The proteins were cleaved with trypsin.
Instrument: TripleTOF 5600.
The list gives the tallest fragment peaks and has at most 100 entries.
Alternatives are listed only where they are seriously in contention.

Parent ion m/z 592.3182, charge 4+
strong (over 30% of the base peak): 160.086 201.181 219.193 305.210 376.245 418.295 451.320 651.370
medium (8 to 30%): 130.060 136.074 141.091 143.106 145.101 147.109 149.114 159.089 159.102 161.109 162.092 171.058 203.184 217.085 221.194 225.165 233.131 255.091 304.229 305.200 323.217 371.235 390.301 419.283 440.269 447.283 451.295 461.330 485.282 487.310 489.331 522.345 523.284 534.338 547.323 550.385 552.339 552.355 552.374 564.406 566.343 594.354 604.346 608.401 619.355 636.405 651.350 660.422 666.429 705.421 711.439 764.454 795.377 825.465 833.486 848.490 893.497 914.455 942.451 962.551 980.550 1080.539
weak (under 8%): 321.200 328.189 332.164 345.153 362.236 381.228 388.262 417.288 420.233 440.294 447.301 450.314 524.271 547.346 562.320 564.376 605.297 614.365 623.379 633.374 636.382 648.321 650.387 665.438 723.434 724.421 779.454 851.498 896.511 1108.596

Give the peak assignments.
y1 (451.320), y2 (552.374), y3 (665.438), y4 (825.465), y5 (896.511), b1 (376.245), b2 (447.283), b3 (594.354), b4 (651.370), b5 (764.454), b6 (851.498), b7 (980.550), b9 (1108.596), b4-H2O (633.374), b6-H2O (833.486), a2 (419.283), a4 (623.379), whole tag (305.210)

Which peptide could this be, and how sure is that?
(+304.21)-AAFGLSEAGFNTAC(+57.02)LTK(+304.21)
Reliability: firm